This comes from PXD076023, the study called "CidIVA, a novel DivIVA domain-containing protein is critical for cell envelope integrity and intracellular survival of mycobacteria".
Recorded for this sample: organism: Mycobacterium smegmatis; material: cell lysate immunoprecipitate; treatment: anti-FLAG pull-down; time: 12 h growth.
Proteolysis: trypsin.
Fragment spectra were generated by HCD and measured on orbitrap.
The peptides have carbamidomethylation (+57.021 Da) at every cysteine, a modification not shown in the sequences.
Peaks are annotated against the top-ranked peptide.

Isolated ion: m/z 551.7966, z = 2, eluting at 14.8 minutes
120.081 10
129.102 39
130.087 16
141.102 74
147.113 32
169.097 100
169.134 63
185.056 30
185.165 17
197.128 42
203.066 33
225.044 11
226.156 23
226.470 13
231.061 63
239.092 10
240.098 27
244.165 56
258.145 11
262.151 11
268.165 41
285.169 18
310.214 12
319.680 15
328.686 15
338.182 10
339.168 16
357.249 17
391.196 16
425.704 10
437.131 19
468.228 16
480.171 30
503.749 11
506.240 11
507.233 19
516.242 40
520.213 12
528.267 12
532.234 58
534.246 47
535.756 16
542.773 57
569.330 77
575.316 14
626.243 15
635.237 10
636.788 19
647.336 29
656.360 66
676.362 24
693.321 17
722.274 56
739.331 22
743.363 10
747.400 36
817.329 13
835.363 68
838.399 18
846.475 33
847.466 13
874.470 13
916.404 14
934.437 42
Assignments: b_2-17 = 240.10; y_2 = 262.15; b_3-18 = 338.18; b_3-17 = 339.17; y_3 = 391.20; y_5 = 575.32; y_6 = 676.36; y_7 = 747.40; y_8 = 846.48
Candidate: QQVATAIESR 0.90
Mods: none
Formula: C45H79N15O17
Precursor error: +0.7 ppm
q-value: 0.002
Measured neutral mass: 1101.579 Da
Stretches of unproven order: A6-I7, S9-R10